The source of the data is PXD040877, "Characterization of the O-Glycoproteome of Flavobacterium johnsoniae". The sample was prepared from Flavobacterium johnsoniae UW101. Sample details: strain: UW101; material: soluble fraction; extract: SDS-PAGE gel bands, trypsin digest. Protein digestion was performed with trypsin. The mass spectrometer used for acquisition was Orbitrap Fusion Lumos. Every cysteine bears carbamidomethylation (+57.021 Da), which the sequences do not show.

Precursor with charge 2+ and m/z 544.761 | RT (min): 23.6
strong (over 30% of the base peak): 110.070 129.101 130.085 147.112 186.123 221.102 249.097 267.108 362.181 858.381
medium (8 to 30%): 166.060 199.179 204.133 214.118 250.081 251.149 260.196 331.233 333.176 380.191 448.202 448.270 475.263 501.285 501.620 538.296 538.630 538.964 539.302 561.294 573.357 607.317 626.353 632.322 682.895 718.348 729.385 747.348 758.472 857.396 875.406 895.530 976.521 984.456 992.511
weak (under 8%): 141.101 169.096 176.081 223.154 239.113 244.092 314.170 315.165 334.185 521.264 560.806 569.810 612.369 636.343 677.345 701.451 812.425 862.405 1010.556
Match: NVQDAIDEGK 0.99
Explained intensity: 33%; Backbone bonds with an ion: 7 of 9; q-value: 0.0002; Protein: Sulfate adenylyltransferase subunit 2 (Fjoh_1502, A5FJT4); Residues: 89-98; Protein's organism: Flavobacterium johnsoniae; Order not fixed by the main ion series: N1-V2, A5-I6
Ions assigned:
a2 186.123
y1 147.112
y1-NH3 130.085
y1-H2O 129.101
y8-NH3 858.381
y7 747.348
y8 875.406
y4 448.202
y6 632.322
b2 214.118
y8-H2O 857.396
y2 204.133
y3 333.176
y3-H2O 315.165